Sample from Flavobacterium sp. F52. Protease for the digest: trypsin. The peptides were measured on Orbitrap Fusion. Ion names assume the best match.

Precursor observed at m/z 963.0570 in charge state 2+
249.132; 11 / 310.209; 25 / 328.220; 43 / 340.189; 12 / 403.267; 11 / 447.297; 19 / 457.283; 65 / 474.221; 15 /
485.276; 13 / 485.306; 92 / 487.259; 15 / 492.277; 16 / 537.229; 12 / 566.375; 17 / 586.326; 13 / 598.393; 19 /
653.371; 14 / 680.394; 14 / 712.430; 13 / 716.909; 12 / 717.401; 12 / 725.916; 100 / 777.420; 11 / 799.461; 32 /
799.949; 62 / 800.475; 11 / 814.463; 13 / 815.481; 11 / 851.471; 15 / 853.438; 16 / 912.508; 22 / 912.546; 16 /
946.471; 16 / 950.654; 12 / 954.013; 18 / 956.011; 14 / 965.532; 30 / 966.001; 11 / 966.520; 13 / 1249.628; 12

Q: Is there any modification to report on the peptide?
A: None.

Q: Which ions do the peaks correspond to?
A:
485.306 → y4
598.393 → y5
712.430 → y6
799.461 → y7
912.546 → y8
725.916 → y13++
328.220 → b3
814.463 → b7
716.909 → y13-H2O++
717.401 → y13-NH3++
310.209 → b3-H2O
457.283 → b4-H2O

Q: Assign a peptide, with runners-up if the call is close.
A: LITFPIEQAISNIPQLK
How sure: secure
Next best: none found